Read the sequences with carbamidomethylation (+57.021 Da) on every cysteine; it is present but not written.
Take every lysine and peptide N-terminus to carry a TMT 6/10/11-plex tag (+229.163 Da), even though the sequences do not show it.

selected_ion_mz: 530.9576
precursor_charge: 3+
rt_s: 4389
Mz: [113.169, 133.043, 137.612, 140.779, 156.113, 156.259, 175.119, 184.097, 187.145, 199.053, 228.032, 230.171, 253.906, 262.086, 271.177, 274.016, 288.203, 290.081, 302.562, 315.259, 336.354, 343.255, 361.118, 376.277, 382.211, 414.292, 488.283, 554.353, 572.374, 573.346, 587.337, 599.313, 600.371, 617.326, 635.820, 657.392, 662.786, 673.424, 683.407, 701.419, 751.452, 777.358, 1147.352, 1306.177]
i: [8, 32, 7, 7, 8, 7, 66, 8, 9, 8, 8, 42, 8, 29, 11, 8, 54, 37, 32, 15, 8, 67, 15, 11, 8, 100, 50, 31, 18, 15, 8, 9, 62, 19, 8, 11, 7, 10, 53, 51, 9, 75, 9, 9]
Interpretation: LAWTICEAELR (confidence 99%)
Modified residues: only the fixed ones
Calculated monoisotopic mass: 1589.8439 Da
Precursor mass error: +4.5 ppm
Explained intensity: 76%
Bond coverage: 9 of 10
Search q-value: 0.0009
From protein: Titin (Ttn, A2ASS6)
Location: 27717-27727
Explained peaks:
y1	175.119
y2	288.203
y4	488.283
y5	617.326
y6	777.358
b1	343.255
b2	414.292
b3	600.371
b4	701.419
y2-NH3	271.177
y5-H2O	599.313
b4-H2O	683.407
a1	315.259
a3	572.374
a4	673.424
CE-CO internal	262.086
CE internal	290.081
CEA internal	361.118
immonium C(cam)	133.043
tag ion	230.171

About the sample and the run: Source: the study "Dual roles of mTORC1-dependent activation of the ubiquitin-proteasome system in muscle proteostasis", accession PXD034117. Sample species: Mus musculus. Experimental condition: material: skeletal muscle. Proteolysis: trypsin. Measurements were performed with Q Exactive HF as the instrument.